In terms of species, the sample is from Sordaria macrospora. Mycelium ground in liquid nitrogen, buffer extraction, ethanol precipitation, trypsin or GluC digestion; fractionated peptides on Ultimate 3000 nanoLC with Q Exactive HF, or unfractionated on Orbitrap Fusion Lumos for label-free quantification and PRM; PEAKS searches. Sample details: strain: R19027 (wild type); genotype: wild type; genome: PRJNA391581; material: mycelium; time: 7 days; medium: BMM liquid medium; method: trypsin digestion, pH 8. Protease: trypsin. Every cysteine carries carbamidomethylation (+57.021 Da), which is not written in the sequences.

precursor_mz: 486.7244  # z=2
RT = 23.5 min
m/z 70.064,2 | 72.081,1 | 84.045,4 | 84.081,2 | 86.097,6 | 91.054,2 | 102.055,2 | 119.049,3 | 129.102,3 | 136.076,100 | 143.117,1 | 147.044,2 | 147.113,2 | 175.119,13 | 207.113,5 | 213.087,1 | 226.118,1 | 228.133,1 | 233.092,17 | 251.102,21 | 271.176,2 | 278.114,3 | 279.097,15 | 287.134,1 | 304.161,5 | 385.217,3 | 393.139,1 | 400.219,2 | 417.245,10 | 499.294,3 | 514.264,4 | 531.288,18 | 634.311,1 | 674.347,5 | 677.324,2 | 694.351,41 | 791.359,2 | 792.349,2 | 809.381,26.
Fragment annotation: y1 (175.12); y2 (304.16); y3 (417.25); y4 (531.29); y5 (694.35); y6 (809.38); b2 (279.10); y2-NH3 (287.13); y3-NH3 (400.22); y4-NH3 (514.26); y5-NH3 (677.32); y6-NH3 (792.35); a2 (251.10); int(NL) (228.13); int(YN) (278.11); int(DYN) (393.14); E-H2O immonium (84.05); L/I immonium (86.10); E immonium (102.06); Y immonium (136.08)
Rank 1: YDYNLER (confident, 99%)
Modified residues: none
Cleavages seen: 6 of 6
Species: Sordaria macrospora
Stretches of unproven order: none